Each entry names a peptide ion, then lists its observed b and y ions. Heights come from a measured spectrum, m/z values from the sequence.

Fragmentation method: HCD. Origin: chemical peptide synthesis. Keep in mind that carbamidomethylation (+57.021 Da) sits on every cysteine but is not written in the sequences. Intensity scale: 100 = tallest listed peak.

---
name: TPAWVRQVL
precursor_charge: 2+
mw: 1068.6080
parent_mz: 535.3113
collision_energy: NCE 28
mz_values: [132.10, 199.11, 231.17, 270.14, 356.20, 359.23, 400.74, 420.23, 436.26, 456.22, 469.76, 484.79, 515.33, 555.29, 614.40, 711.39, 800.48, 839.45, 871.51, 938.52, 968.57]
intensity_values: [12, 35, 5, 31, 1, 1, 3, 29, 3, 7, 34, 100, 21, 4, 58, 5, 75, 14, 83, 9, 13]
annotation: ["y1", "b2", "y2", "b3", "b6(2+)", "y3", "y6(2+)", "b7(2+)", "y7(2+)", "b4", "b8(2+)", "y8(2+)", "y4", "b5", "y5", "b6", "y6", "b7", "y7", "b8", "y8"]

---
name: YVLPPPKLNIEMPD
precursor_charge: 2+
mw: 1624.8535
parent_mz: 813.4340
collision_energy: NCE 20
mz_values: [231.10, 263.14, 362.14, 376.22, 473.28, 491.18, 568.35, 570.33, 577.30, 625.83, 632.87, 682.37, 698.39, 746.92, 908.56, 1056.54, 1135.69, 1153.59, 1250.64, 1264.73, 1363.73, 1395.77]
intensity_values: [82, 30, 11, 16, 2, 1, 1, 1, 1, 100, 7, 26, 8, 1, 1, 1, 2, 6, 34, 11, 2, 42]
annotation: ["y2", "b2", "y3", "b3", "b4", "y4", "b10(2+)", "b5", "y10(2+)", "y11(2+)", "b11(2+)", "y12(2+)", "b12(2+)", "b13(2+)", "b8", "y9", "b10", "y10", "y11", "b11", "y12", "b12"]

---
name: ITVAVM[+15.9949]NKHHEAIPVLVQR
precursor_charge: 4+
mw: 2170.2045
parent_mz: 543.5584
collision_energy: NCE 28
mz_values: [175.12, 201.63, 215.14, 258.17, 303.18, 314.21, 356.23, 385.24, 402.25, 412.77, 426.22, 449.90, 487.59, 515.33, 519.95, 581.34, 596.33, 614.40, 620.01, 638.83, 653.03, 674.35, 686.71, 711.45, 730.89, 779.41, 824.54, 828.95, 844.46, 885.49, 893.99, 895.57, 929.51]
intensity_values: [5, 3, 20, 7, 18, 1, 45, 2, 55, 1, 1, 2, 9, 85, 8, 2, 2, 14, 6, 4, 23, 35, 24, 40, 100, 4, 1, 34, 2, 6, 1, 1, 2]
annotation: ["y1", "y3(2+)", "b2", "y4(2+)", "y2", "b3", "y6(2+)", "b4", "y3", "y7(2+)", "b11(3+)", "b12(3+)", "b13(3+)", "y4", "b14(3+)", "y10(2+)", "y15(3+)", "y5", "y16(3+)", "b11(2+)", "y17(3+)", "b12(2+)", "y18(3+)", "y6", "b13(2+)", "b14(2+)", "y7", "b15(2+)", "y14(2+)", "b16(2+)", "y15(2+)", "y8", "y16(2+)"]

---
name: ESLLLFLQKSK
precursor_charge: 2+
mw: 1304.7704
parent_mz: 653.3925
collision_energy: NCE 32
mz_values: [147.11, 217.08, 234.14, 330.17, 362.24, 443.25, 488.81, 545.36, 603.38, 750.45, 863.53]
intensity_values: [100, 40, 17, 50, 19, 22, 18, 18, 21, 64, 71]
annotation: ["y1", "b2", "y2", "b3", "y3", "b4", "y8(2+)", "y9(2+)", "y5", "y6", "y7"]